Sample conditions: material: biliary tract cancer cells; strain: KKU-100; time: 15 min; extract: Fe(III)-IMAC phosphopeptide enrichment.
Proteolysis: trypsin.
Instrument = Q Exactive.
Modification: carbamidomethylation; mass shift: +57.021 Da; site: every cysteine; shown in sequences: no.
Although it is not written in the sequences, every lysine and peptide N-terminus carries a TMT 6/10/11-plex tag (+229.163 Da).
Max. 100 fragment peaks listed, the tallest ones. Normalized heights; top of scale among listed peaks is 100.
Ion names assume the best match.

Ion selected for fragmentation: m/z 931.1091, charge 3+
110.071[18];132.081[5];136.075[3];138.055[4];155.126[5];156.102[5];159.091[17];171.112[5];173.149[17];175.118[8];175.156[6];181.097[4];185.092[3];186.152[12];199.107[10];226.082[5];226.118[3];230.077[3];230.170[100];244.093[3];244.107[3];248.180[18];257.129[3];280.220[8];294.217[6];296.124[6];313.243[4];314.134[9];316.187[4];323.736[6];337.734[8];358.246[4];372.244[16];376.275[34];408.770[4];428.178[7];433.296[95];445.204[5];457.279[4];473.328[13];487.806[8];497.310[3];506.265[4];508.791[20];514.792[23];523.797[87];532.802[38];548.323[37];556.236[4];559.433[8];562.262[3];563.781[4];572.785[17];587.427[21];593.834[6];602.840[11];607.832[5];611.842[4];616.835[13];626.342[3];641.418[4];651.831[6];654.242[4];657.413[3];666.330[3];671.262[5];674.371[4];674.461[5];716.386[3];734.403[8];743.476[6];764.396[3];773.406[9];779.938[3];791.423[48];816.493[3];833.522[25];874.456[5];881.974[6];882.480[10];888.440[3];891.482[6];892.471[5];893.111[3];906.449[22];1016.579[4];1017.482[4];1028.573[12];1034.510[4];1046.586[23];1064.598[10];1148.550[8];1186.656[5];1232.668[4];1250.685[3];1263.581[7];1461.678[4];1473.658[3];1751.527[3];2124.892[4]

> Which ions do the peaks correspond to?
y1 at 376.275, y2 at 433.296, y3 at 548.323, y4 at 734.403, y5 at 791.423, y6 at 906.449, y7 at 1034.510, y8 at 1148.550, y9 at 1263.581, y11 at 1461.678, b1 at 587.427, b1++ at 294.217, b2 at 674.461, b2++ at 337.734, b6++ at 572.785, y4-H2O at 716.386, y5-H2O at 773.406, y6-H2O at 888.440, y7-NH3 at 1017.482, b3-H3PO4 at 743.476, b3-H3PO4++ at 372.244, b5-H2O++ at 506.265, b6-H3PO4 at 1046.586, b6-H3PO4++ at 523.797, b6-H2O++ at 563.781, b7-H3PO4 at 1232.668, b7-H3PO4++ at 616.835, a1 at 559.433, PT-CO internal at 171.112, PT-H2O internal at 181.097, PT internal at 199.107, DN internal at 230.077, QD internal at 244.093, GW internal at 244.107, PTD-H2O internal at 296.124, PTD internal at 314.134, PTDN internal at 428.178, PTDNQ internal at 556.236, PTDNQD internal at 671.262, Imm-W at 159.091, whole tag at 230.170

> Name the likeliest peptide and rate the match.
KSS(+79.97)TSDWPTDNQDGWDGK
P(correct): 0.90
Lower-ranked matches: n/a

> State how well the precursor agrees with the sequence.
The calculated value is m/z 931.1108, and the resulting error is -1.9 ppm.

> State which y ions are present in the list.
y1, y2, y3, y4, y5, y6, y7, y8, y9 and y11.

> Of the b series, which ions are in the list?
b1, b2 and b6.